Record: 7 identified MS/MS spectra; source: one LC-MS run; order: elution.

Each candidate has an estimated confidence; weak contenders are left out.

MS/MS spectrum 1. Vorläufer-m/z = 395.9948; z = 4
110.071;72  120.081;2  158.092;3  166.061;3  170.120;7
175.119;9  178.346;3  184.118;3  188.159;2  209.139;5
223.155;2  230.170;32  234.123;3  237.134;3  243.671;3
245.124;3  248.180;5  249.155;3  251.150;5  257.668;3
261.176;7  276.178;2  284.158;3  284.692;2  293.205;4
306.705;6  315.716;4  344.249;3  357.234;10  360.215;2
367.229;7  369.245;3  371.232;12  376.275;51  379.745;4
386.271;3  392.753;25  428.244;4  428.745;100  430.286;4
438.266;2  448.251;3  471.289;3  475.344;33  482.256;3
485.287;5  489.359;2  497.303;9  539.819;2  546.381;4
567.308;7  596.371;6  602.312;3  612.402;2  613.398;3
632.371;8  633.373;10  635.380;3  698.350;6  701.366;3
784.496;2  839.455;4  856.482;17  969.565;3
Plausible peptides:
- (+229.16)-RQVQDLHVK(+229.16) 0.99
Molecular formula: C64[13C]8H123N19[15N]2O18
Backbone bonds with an ion: 8 of 8
From protein: Protein Hook homolog 1 (HOOK1, Q9UJC3)
Order not fixed by the main ion series: none
Peak assignments:
110.071;72 [immonium H]  120.081;2 [unassigned]  158.092;3 [unassigned]  166.061;3 [unassigned]  170.120;7 [unassigned]
175.119;9 [unassigned]  178.346;3 [unassigned]  184.118;3 [unassigned]  188.159;2 [unassigned]  209.139;5 [internal HV-CO]
223.155;2 [internal LH-CO]  230.170;32 [intact tag]  234.123;3 [unassigned]  237.134;3 [internal HV]  243.671;3 [unassigned]
245.124;3 [unassigned]  248.180;5 [unassigned]  249.155;3 [b_2-NH3²⁺]  251.150;5 [internal LH]  257.668;3 [b_2²⁺]
261.176;7 [unassigned]  276.178;2 [unassigned]  284.158;3 [unassigned]  284.692;2 [unassigned]  293.205;4 [unassigned]
306.705;6 [y_3²⁺]  315.716;4 [unassigned]  344.249;3 [unassigned]  357.234;10 [unassigned]  360.215;2 [unassigned]
367.229;7 [unassigned]  369.245;3 [unassigned]  371.232;12 [b_4²⁺]  376.275;51 [y_1]  379.745;4 [unassigned]
386.271;3 [b_1]  392.753;25 [unassigned]  428.244;4 [unassigned]  428.745;100 [b_5²⁺]  430.286;4 [unassigned]
438.266;2 [unassigned]  448.251;3 [unassigned]  471.289;3 [unassigned]  475.344;33 [y_2]  482.256;3 [unassigned]
485.287;5 [b_6²⁺]  489.359;2 [unassigned]  497.303;9 [b_2-NH3]  539.819;2 [unassigned]  546.381;4 [unassigned]
567.308;7 [unassigned]  596.371;6 [b_3-NH3]  602.312;3 [unassigned]  612.402;2 [y_3]  613.398;3 [b_3]
632.371;8 [unassigned]  633.373;10 [unassigned]  635.380;3 [unassigned]  698.350;6 [unassigned]  701.366;3 [unassigned]
784.496;2 [unassigned]  839.455;4 [b_5-NH3]  856.482;17 [b_5]  969.565;3 [b_6]

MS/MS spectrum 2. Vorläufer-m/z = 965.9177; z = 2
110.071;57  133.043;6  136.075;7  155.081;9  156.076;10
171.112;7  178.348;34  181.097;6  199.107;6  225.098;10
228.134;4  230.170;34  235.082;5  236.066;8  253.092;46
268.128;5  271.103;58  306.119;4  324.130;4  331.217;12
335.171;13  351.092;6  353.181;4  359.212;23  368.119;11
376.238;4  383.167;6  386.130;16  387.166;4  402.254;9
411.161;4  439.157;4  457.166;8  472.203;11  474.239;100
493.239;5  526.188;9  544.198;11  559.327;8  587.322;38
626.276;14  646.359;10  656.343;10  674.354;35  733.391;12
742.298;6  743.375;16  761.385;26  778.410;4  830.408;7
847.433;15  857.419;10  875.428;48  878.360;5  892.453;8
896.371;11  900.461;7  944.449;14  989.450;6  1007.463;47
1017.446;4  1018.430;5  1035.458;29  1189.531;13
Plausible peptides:
- (+229.16)-EDLSSNC(+57.02)PGPTSADHD 0.99
Molecular formula: C74[13C]4H120N21[15N]O33S
Backbone bonds with an ion: 12 of 15
Order not fixed by the main ion series: P8-G9, P10-T11, H15-D16
Peak assignments:
110.071;57 [immonium H]  133.043;6 [immonium C(cam)]  136.075;7 [unassigned]  155.081;9 [internal PG]  156.076;10 [unassigned]
171.112;7 [internal PT-CO]  178.348;34 [unassigned]  181.097;6 [internal PT-H2O]  199.107;6 [internal PT]  225.098;10 [unassigned]
228.134;4 [unassigned]  230.170;34 [intact tag]  235.082;5 [unassigned]  236.066;8 [unassigned]  253.092;46 [y_2-H2O]
268.128;5 [unassigned]  271.103;58 [y_2]  306.119;4 [unassigned]  324.130;4 [internal ADH]  331.217;12 [a_1]
335.171;13 [unassigned]  351.092;6 [unassigned]  353.181;4 [internal PGPT]  359.212;23 [b_1]  368.119;11 [y_3-H2O]
376.238;4 [unassigned]  383.167;6 [unassigned]  386.130;16 [y_3]  387.166;4 [unassigned]  402.254;9 [unassigned]
411.161;4 [internal SADH]  439.157;4 [y_4-H2O]  457.166;8 [y_4]  472.203;11 [internal PTSAD]  474.239;100 [b_2]
493.239;5 [unassigned]  526.188;9 [y_5-H2O]  544.198;11 [y_5]  559.327;8 [a_3]  587.322;38 [b_3]
626.276;14 [unassigned]  646.359;10 [a_4]  656.343;10 [b_4-H2O]  674.354;35 [b_4]  733.391;12 [a_5]
742.298;6 [y_7]  743.375;16 [b_5-H2O]  761.385;26 [b_5]  778.410;4 [unassigned]  830.408;7 [unassigned]
847.433;15 [a_6]  857.419;10 [b_6-H2O]  875.428;48 [b_6]  878.360;5 [y_9-H2O]  892.453;8 [unassigned]
896.371;11 [y_9]  900.461;7 [unassigned]  944.449;14 [unassigned]  989.450;6 [unassigned]  1007.463;47 [a_7]
1017.446;4 [b_7-H2O]  1018.430;5 [b_7-NH3]  1035.458;29 [b_7]  1189.531;13 [b_9]

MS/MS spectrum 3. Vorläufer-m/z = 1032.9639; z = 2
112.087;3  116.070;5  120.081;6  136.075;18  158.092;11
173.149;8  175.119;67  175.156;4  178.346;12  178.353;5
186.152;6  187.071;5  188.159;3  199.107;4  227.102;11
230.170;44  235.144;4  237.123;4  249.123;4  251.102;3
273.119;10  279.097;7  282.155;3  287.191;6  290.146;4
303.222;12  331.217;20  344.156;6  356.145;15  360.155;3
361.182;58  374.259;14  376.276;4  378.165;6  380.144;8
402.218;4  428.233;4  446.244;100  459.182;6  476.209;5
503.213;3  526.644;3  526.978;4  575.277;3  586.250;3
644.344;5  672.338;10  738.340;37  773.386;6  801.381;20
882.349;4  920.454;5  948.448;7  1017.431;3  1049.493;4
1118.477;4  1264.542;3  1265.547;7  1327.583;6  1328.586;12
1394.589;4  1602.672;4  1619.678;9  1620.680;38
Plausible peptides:
- (+229.16)-TDPEEFTYDYVDADR 0.99
Molecular formula: C88[13C]4H130N19[15N]O34
Backbone bonds with an ion: 12 of 14
From protein: Actin filament-associated protein 1-like 2 (AFAP1L2, Q8N4X5)
Order not fixed by the main ion series: P3-E4, Y8-D9
Peak assignments:
112.087;3 [immonium R-NH3]  116.070;5 [unassigned]  120.081;6 [immonium F]  136.075;18 [immonium Y]  158.092;11 [y_1-NH3]
173.149;8 [unassigned]  175.119;67 [y_1]  175.156;4 [unassigned]  178.346;12 [unassigned]  178.353;5 [unassigned]
186.152;6 [unassigned]  187.071;5 [internal DA]  188.159;3 [unassigned]  199.107;4 [internal PE-CO]  227.102;11 [internal PE]
230.170;44 [intact tag]  235.144;4 [unassigned]  237.123;4 [unassigned]  249.123;4 [internal FT]  251.102;3 [internal YD-CO]
273.119;10 [y_2-NH3]  279.097;7 [internal YD]  282.155;3 [unassigned]  287.191;6 [unassigned]  290.146;4 [y_2]
303.222;12 [a_1]  331.217;20 [b_1]  344.156;6 [y_3-NH3]  356.145;15 [internal PEE]  360.155;3 [internal EFT-H2O]
361.182;58 [y_3]  374.259;14 [unassigned]  376.276;4 [unassigned]  378.165;6 [internal EFT]  380.144;8 [internal TYD]
402.218;4 [unassigned]  428.233;4 [b_2-H2O]  446.244;100 [b_2]  459.182;6 [y_4-NH3]  476.209;5 [y_4]
503.213;3 [internal PEEF]  526.644;3 [unassigned]  526.978;4 [unassigned]  575.277;3 [y_5]  586.250;3 [unassigned]
644.344;5 [a_4]  672.338;10 [b_4]  738.340;37 [y_6]  773.386;6 [a_5]  801.381;20 [b_5]
882.349;4 [unassigned]  920.454;5 [a_6]  948.448;7 [b_6]  1017.431;3 [unassigned]  1049.493;4 [b_7]
1118.477;4 [unassigned]  1264.542;3 [y_10]  1265.547;7 [unassigned]  1327.583;6 [b_9]  1328.586;12 [unassigned]
1394.589;4 [unassigned]  1602.672;4 [unassigned]  1619.678;9 [y_13]  1620.680;38 [unassigned]

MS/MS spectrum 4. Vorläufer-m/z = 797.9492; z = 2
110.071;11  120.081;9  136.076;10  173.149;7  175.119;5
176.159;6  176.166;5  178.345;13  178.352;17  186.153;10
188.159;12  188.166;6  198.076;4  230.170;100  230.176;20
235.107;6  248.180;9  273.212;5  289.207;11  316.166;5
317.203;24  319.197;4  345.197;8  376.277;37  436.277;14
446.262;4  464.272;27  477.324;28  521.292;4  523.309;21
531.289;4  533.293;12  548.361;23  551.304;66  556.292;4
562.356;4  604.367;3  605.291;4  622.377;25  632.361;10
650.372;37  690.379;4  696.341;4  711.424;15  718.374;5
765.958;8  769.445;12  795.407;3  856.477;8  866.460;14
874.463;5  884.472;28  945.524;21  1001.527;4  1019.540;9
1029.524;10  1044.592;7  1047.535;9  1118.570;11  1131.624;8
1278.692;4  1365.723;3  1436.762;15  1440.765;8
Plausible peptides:
- (+229.16)-SFSVFSYATK(+229.16) 0.99
Molecular formula: C70[13C]8H117N13[15N]2O20
Backbone bonds with an ion: 8 of 9
From protein: C-reactive protein (Crp, P14847)
Order not fixed by the main ion series: F5-S6
Peak assignments:
110.071;11 [unassigned]  120.081;9 [immonium F]  136.076;10 [immonium Y]  173.149;7 [unassigned]  175.119;5 [unassigned]
176.159;6 [unassigned]  176.166;5 [unassigned]  178.345;13 [unassigned]  178.352;17 [unassigned]  186.153;10 [unassigned]
188.159;12 [unassigned]  188.166;6 [unassigned]  198.076;4 [unassigned]  230.170;100 [intact tag]  230.176;20 [unassigned]
235.107;6 [internal FS]  248.180;9 [unassigned]  273.212;5 [unassigned]  289.207;11 [a_1]  316.166;5 [unassigned]
317.203;24 [b_1]  319.197;4 [unassigned]  345.197;8 [unassigned]  376.277;37 [y_1]  436.277;14 [a_2]
446.262;4 [b_2-H2O]  464.272;27 [b_2]  477.324;28 [y_2]  521.292;4 [unassigned]  523.309;21 [a_3]
531.289;4 [unassigned]  533.293;12 [b_3-H2O]  548.361;23 [y_3]  551.304;66 [b_3]  556.292;4 [unassigned]
562.356;4 [unassigned]  604.367;3 [unassigned]  605.291;4 [unassigned]  622.377;25 [a_4]  632.361;10 [b_4-H2O]
650.372;37 [b_4]  690.379;4 [unassigned]  696.341;4 [unassigned]  711.424;15 [y_4]  718.374;5 [unassigned]
765.958;8 [unassigned]  769.445;12 [unassigned]  795.407;3 [unassigned]  856.477;8 [a_6]  866.460;14 [b_6-H2O]
874.463;5 [unassigned]  884.472;28 [b_6]  945.524;21 [y_6]  1001.527;4 [unassigned]  1019.540;9 [a_7]
1029.524;10 [b_7-H2O]  1044.592;7 [y_7]  1047.535;9 [b_7]  1118.570;11 [b_8]  1131.624;8 [y_8]
1278.692;4 [y_9]  1365.723;3 [unassigned]  1436.762;15 [unassigned]  1440.765;8 [unassigned]

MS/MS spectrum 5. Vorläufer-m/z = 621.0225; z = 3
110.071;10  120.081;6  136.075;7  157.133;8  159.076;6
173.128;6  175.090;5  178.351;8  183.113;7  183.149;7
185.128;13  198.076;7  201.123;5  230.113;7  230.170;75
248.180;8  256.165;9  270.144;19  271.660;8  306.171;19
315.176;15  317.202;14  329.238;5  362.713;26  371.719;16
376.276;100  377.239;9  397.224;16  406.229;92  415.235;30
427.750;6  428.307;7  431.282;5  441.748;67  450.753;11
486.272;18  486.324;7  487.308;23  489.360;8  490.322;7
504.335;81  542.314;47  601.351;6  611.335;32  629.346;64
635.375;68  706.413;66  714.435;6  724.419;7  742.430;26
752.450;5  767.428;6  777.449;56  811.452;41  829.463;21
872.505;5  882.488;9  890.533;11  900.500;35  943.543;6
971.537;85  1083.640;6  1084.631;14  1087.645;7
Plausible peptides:
- (+229.16)-SPQSLSAAIAAMQK(+229.16) 0.99
Molecular formula: C75[13C]8H143N19[15N]2O24S
Backbone bonds with an ion: 12 of 13
Order not fixed by the main ion series: P2-Q3
Peak assignments:
110.071;10 [unassigned]  120.081;6 [unassigned]  136.075;7 [unassigned]  157.133;8 [internal AI-CO]  159.076;6 [internal SA]
173.128;6 [internal SL-CO]  175.090;5 [unassigned]  178.351;8 [unassigned]  183.113;7 [internal SL-H2O]  183.149;7 [unassigned]
185.128;13 [internal AI]  198.076;7 [unassigned]  201.123;5 [internal SL]  230.113;7 [internal SAA]  230.170;75 [intact tag]
248.180;8 [unassigned]  256.165;9 [internal AAI]  270.144;19 [unassigned]  271.660;8 [unassigned]  306.171;19 [unassigned]
315.176;15 [unassigned]  317.202;14 [b_1]  329.238;5 [unassigned]  362.713;26 [unassigned]  371.719;16 [unassigned]
376.276;100 [y_1]  377.239;9 [unassigned]  397.224;16 [unassigned]  406.229;92 [unassigned]  415.235;30 [unassigned]
427.750;6 [unassigned]  428.307;7 [unassigned]  431.282;5 [unassigned]  441.748;67 [unassigned]  450.753;11 [unassigned]
486.272;18 [unassigned]  486.324;7 [y_2-H2O]  487.308;23 [y_2-NH3]  489.360;8 [unassigned]  490.322;7 [unassigned]
504.335;81 [y_2]  542.314;47 [b_3]  601.351;6 [a_4]  611.335;32 [b_4-H2O]  629.346;64 [b_4]
635.375;68 [y_3]  706.413;66 [y_4]  714.435;6 [a_5]  724.419;7 [unassigned]  742.430;26 [b_5]
752.450;5 [unassigned]  767.428;6 [unassigned]  777.449;56 [y_5]  811.452;41 [b_6-H2O]  829.463;21 [b_6]
872.505;5 [a_7]  882.488;9 [b_7-H2O]  890.533;11 [y_6]  900.500;35 [b_7]  943.543;6 [a_8]
971.537;85 [b_8]  1083.640;6 [unassigned]  1084.631;14 [b_9]  1087.645;7 [unassigned]

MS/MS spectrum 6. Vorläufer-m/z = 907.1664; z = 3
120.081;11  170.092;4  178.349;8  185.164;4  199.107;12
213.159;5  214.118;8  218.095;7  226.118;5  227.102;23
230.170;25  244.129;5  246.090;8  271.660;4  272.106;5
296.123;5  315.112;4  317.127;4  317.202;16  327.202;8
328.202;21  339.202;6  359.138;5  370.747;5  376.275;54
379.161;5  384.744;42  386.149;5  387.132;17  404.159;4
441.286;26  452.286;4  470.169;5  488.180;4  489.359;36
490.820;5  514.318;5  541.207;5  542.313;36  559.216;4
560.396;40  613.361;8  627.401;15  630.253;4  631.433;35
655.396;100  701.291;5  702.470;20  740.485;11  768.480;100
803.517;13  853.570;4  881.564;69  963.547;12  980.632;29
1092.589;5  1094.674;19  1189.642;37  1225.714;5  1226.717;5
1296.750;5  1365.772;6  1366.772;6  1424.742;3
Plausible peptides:
- (+229.16)-SPQLILVNMASFPEC(+57.02)TAAAIK(+229.16) 0.99
Molecular formula: C116[13C]8H205N27[15N]2O34S2
Backbone bonds with an ion: 18 of 20
From protein: Ribosome-recycling factor, mitochondrial (MRRF, Q96E11)
Order not fixed by the main ion series: P2-Q3, S11-F12
Peak assignments:
120.081;11 [immonium F]  170.092;4 [unassigned]  178.349;8 [unassigned]  185.164;4 [internal LV-CO]  199.107;12 [internal PE-CO]
213.159;5 [internal LV]  214.118;8 [internal VN]  218.095;7 [internal NM-CO]  226.118;5 [internal PQ]  227.102;23 [internal PE]
230.170;25 [intact tag]  244.129;5 [internal TAA]  246.090;8 [internal NM]  271.660;4 [unassigned]  272.106;5 [unassigned]
296.123;5 [unassigned]  315.112;4 [unassigned]  317.127;4 [internal NMA]  317.202;16 [b_1]  327.202;8 [internal LVN]
328.202;21 [unassigned]  339.202;6 [internal PQL]  359.138;5 [unassigned]  370.747;5 [unassigned]  376.275;54 [y_1]
379.161;5 [unassigned]  384.744;42 [unassigned]  386.149;5 [unassigned]  387.132;17 [internal PEC(+57.02)]  404.159;4 [internal NMAS]
441.286;26 [unassigned]  452.286;4 [internal PQLI]  470.169;5 [unassigned]  488.180;4 [internal PEC(+57.02)T]  489.359;36 [y_2]
490.820;5 [unassigned]  514.318;5 [a_3]  541.207;5 [unassigned]  542.313;36 [b_3]  559.216;4 [internal PEC(+57.02)TA]
560.396;40 [y_3]  613.361;8 [unassigned]  627.401;15 [a_4]  630.253;4 [internal PEC(+57.02)TAA]  631.433;35 [y_4]
655.396;100 [b_4]  701.291;5 [unassigned]  702.470;20 [y_5]  740.485;11 [a_5]  768.480;100 [b_5]
803.517;13 [y_6]  853.570;4 [a_6]  881.564;69 [b_6]  963.547;12 [y_7]  980.632;29 [b_7]
1092.589;5 [y_8]  1094.674;19 [b_8]  1189.642;37 [y_9]  1225.714;5 [b_9]  1226.717;5 [b_9 isotope]
1296.750;5 [b_10]  1365.772;6 [b_11-H2O]  1366.772;6 [b_11-H2O isotope]  1424.742;3 [unassigned]

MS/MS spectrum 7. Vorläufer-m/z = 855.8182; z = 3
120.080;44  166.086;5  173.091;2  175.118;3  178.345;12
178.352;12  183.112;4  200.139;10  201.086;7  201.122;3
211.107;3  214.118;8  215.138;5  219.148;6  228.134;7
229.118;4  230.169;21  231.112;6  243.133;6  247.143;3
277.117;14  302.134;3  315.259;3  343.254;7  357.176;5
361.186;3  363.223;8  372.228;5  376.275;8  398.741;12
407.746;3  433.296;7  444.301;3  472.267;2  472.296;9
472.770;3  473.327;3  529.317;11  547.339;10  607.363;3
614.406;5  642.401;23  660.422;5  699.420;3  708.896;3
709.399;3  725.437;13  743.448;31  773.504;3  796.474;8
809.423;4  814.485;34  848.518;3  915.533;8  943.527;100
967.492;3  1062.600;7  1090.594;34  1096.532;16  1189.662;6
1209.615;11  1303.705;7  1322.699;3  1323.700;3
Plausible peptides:
- (+229.16)-TLYSDTGELIVEELLLNGK(+229.16) 0.90
Molecular formula: C110[13C]8H195N23[15N]2O37
Backbone bonds with an ion: 12 of 18
From protein: DNA-directed RNA polymerase III subunit RPC3 (POLR3C, Q9BUI4)
Order not fixed by the main ion series: T1-L2, S4-D5, T6-G7, V11-L14
Peak assignments:
120.080;44 [unassigned]  166.086;5 [unassigned]  173.091;2 [unassigned]  175.118;3 [unassigned]  178.345;12 [unassigned]
178.352;12 [unassigned]  183.112;4 [unassigned]  200.139;10 [unassigned]  201.086;7 [unassigned]  201.122;3 [unassigned]
211.107;3 [unassigned]  214.118;8 [unassigned]  215.138;5 [unassigned]  219.148;6 [unassigned]  228.134;7 [unassigned]
229.118;4 [unassigned]  230.169;21 [intact tag]  231.112;6 [unassigned]  243.133;6 [unassigned]  247.143;3 [unassigned]
277.117;14 [unassigned]  302.134;3 [unassigned]  315.259;3 [unassigned]  343.254;7 [unassigned]  357.176;5 [unassigned]
361.186;3 [unassigned]  363.223;8 [unassigned]  372.228;5 [unassigned]  376.275;8 [y_1]  398.741;12 [unassigned]
407.746;3 [unassigned]  433.296;7 [y_2]  444.301;3 [b_2]  472.267;2 [unassigned]  472.296;9 [unassigned]
472.770;3 [unassigned]  473.327;3 [unassigned]  529.317;11 [unassigned]  547.339;10 [y_3]  607.363;3 [b_3]
614.406;5 [unassigned]  642.401;23 [unassigned]  660.422;5 [y_4]  699.420;3 [unassigned]  708.896;3 [unassigned]
709.399;3 [unassigned]  725.437;13 [unassigned]  743.448;31 [unassigned]  773.504;3 [y_5]  796.474;8 [unassigned]
809.423;4 [b_5]  814.485;34 [unassigned]  848.518;3 [unassigned]  915.533;8 [unassigned]  943.527;100 [unassigned]
967.492;3 [b_7]  1062.600;7 [unassigned]  1090.594;34 [unassigned]  1096.532;16 [b_8]  1189.662;6 [unassigned]
1209.615;11 [b_9]  1303.705;7 [unassigned]  1322.699;3 [b_10]  1323.700;3 [b_10 isotope]

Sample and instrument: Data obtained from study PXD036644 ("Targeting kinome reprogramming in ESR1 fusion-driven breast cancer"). Organisms in this study: Homo sapiens and Mus musculus. Cryo-pulverized tumors lysed in 8M urea, LysC/trypsin digested, TMT11 labelled, high-pH RP fractionated (96 to 25 fractions); Fe-NTA phosphopeptide enrichment; Easy-nLC 1200 with Orbitrap Fusion Lumos, HCD. Conditions of this sample: material: patient-derived xenograft tumor; clinical group: ER-positive breast cancer; fraction: 04. enzyme=trypsin. Fragmentation | HCD.